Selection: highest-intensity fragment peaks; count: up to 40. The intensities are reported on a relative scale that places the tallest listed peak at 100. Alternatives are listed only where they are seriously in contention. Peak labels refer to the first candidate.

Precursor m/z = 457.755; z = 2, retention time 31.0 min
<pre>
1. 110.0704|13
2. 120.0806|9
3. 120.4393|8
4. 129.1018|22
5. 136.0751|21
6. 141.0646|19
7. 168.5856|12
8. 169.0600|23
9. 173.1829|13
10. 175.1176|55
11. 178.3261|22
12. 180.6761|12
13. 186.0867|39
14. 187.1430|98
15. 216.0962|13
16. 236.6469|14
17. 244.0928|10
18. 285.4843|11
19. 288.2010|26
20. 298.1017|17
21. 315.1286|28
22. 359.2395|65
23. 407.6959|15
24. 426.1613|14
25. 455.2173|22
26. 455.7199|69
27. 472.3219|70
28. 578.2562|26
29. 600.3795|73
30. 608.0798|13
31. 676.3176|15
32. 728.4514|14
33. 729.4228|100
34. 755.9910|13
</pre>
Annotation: 175.1176 is y1, 288.2010 is y2, 359.2395 is y3, 472.3219 is y4, 600.3795 is y5, 729.4228 is y6, 186.0867 is b2, 315.1286 is b3, 169.0600 is b2-NH3, 298.1017 is b3-NH3, 426.1613 is b4-NH3, 216.0962 is int(NE-CO), 244.0928 is int(NE)
Best match: ANEQLAIR
Match confidence: 99%
Bond coverage: 6 of 7
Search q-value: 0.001
Precursor neutral mass: 913.495 Da

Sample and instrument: The study's record names Yarrowia lipolytica and Rhodotorula toruloides. Experimental condition: strain: IFO0880; material: cells; method: label-free data-dependent acquisition, Orbitrap Fusion Lumos. The proteins underwent trypsin digestion. Fragmented by HCD.